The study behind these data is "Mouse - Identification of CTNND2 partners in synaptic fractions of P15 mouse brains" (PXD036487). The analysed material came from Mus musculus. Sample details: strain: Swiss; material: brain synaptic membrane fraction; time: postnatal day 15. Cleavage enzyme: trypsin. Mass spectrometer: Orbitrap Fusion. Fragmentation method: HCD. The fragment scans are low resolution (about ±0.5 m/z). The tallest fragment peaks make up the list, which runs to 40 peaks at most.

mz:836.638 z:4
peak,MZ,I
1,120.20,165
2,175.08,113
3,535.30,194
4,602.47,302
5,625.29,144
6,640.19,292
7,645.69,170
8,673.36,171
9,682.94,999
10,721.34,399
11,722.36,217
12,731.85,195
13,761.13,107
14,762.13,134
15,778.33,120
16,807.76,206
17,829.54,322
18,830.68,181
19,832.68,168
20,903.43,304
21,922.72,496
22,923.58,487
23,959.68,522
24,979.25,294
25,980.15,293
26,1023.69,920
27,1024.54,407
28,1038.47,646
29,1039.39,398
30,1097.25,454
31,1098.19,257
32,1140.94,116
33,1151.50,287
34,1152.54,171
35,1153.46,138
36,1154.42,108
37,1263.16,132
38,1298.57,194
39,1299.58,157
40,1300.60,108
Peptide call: VGHGDDNHADADRSPIFLQFIDCVWQMTR [good, 90%]
Formula: C145H215N43O45S2; Calculated mass: 3342.5299 Da; Matched intensity: 65%; Bond coverage: 11 of 28; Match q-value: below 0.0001; Protein: Phosphatidylinositol-3-phosphate phosphatase MTMR1 (Mtmr1, Q9Z2C4); Neutral mass: 3342.523 Da; Order not fixed by the main ion series: V1-A9, D10-I16, C23-V24, Q26-T28
Ions assigned:
120.20,Imm-F
175.08,y1+
535.30,y4+
602.47,b17+++
640.19,b18+++
682.94,b19+++
721.34,y5+
722.36,y5+ M+1
731.85,b20+++
807.76,b22+++
829.54,b16++
903.43,b9+
959.68,b18++
1023.69,b19++
1038.47,y8+
1039.39,y8+ M+1
1097.25,b20++
1151.50,y9+
1152.54,y9+ M+1
1298.57,y10+
1299.58,y10+ M+1